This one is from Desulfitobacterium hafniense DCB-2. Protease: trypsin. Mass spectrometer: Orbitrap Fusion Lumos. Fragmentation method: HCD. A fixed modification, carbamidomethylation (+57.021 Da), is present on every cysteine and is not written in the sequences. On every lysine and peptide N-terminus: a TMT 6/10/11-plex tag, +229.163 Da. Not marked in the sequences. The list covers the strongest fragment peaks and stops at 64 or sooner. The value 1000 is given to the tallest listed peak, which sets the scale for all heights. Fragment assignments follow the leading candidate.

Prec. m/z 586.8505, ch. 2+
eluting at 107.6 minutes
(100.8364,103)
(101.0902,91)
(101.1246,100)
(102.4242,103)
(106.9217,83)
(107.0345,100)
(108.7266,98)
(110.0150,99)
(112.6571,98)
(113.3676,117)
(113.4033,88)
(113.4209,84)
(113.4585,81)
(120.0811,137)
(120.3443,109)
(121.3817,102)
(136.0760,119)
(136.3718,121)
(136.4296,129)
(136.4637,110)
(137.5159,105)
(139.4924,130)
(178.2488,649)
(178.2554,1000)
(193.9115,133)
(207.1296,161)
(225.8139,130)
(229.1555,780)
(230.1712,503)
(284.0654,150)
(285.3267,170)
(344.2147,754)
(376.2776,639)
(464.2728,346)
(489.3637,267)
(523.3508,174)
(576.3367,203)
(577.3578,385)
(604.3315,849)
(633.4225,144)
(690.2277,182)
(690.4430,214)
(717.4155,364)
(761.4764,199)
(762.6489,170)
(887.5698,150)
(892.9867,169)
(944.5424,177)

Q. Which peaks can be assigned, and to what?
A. 229.1555 -> y2 | 344.2147 -> b1 | 604.3315 -> b3 | 717.4155 -> b4 | 944.5424 -> b6 | 576.3367 -> a3 | 136.0760 -> imm Y | 230.1712 -> whole tag

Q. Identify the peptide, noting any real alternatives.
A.
* NPYIINPL (confidence 0.90)

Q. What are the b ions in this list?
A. b1, b3, b4 and b6.

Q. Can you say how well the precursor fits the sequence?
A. Theory gives m/z 586.8475; the error is then +5.2 ppm.

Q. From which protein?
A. Arylsulfotransferase (Dhaf_0171, B8FZF6), residues 41 to 48.

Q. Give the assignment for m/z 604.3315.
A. Assignment for m/z 604.3315: b3, i.e. the first 3 residues (NPY), charge 1+.